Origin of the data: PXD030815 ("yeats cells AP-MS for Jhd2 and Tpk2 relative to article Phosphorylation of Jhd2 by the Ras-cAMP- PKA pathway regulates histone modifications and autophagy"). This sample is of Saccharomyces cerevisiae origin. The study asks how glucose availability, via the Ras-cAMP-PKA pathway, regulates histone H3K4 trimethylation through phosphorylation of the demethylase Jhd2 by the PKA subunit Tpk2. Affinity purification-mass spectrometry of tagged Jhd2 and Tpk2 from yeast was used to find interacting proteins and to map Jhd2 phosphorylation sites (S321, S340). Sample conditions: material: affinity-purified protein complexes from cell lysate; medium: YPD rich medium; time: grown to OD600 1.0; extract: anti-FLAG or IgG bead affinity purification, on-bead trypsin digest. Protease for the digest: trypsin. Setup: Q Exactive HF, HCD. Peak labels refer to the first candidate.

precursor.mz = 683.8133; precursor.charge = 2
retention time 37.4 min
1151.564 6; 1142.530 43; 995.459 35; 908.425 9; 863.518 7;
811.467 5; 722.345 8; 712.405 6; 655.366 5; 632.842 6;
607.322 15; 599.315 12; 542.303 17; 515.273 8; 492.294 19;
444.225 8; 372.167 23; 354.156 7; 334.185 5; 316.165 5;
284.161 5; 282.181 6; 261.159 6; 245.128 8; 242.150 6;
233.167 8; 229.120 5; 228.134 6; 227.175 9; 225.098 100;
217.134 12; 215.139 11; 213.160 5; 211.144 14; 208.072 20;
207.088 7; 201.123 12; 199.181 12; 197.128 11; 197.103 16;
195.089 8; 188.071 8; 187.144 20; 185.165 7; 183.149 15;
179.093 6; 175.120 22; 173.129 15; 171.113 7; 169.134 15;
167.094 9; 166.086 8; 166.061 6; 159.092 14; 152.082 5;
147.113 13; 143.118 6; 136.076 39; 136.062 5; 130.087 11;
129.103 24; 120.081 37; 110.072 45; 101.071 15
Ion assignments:
mz,ion
175.120,y1
492.294,y4
607.322,y5
722.345,y6
908.425,y7
995.459,y8
1142.530,y9
225.098,b2
372.167,b3
207.088,b2-H2O
354.156,b3-H2O
197.103,a2
143.118,internal VA-CO
171.113,internal VA
110.072,immonium H
120.081,immonium F
159.092,immonium W
Shortlist: {"SHFSWDDFVAR": "99%"}
Formula: C63H83N17O18; Monoisotopic mass: 1365.6102 Da; Error: +1.4 ppm; Explained intensity: 47%; Bonds covered: 7 of 10; Source protein: Methionine--tRNA ligase, cytoplasmic (MES1, P00958); Residues: 563-573; Protein's organism: Saccharomyces cerevisiae; Measured neutral mass: 1365.612 Da; Residues whose order the peaks leave open: S1-H2, F8-A10